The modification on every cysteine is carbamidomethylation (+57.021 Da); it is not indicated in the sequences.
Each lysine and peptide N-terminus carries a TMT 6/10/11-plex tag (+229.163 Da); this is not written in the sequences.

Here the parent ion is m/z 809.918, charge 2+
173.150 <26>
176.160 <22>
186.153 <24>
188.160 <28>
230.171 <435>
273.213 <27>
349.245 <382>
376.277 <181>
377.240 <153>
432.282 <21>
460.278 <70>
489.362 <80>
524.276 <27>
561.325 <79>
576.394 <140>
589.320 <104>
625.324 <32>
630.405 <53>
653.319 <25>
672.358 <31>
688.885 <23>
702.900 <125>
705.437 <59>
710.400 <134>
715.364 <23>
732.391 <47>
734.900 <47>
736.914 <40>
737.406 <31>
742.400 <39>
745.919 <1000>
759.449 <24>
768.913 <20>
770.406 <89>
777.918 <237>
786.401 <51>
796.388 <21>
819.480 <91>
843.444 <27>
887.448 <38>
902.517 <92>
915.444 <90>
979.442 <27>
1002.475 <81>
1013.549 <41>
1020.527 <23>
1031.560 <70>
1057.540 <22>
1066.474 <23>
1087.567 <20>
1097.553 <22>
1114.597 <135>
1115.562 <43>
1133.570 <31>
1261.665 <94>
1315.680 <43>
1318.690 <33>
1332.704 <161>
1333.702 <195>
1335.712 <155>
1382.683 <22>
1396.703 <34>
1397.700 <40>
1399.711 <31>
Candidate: FM[Oxidation]EM[Oxidation]NESLK [99%]
Theoretical neutral mass: 1617.8148 Da
Explained intensity: 40%
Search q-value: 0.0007
Protein match: NADH-quinone oxidoreductase subunit D (nuoD, Q24UB8)
Organism: Desulfitobacterium hafniense
Measured neutral mass: 1617.821 Da
Order not shown by the fragments: none
Ion assignments:
- y1, 376.277
- y2, 489.362
- y3, 576.394
- y4, 705.437
- y5, 819.480
- b1, 377.240
- b2, 524.276
- b3, 653.319
- y6-CH4SO, 902.517
- y7-CH4SO, 1031.560
- b2-CH4SO, 460.278
- b3-CH4SO, 589.320
- b6-CH4SO, 979.442
- b7-CH4SO, 1066.474
- a1, 349.245
- a3, 625.324
- precursor-CH4SO 2+, 777.918
- whole tag, 230.171

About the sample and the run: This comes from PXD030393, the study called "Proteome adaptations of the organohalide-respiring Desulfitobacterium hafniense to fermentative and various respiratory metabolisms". Sample source (organism): Desulfitobacterium hafniense DCB-2. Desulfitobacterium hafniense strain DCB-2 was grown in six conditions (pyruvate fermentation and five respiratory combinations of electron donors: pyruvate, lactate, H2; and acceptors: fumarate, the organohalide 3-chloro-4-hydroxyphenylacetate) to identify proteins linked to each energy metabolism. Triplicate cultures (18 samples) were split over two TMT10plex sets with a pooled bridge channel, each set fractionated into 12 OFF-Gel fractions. Sample conditions: strain: DCB-2; material: cells; extract: OFF-Gel peptide fraction; fraction: 01. Peptides were produced with trypsin as the protease. Instrument and fragmentation method: Orbitrap Fusion Lumos, HCD.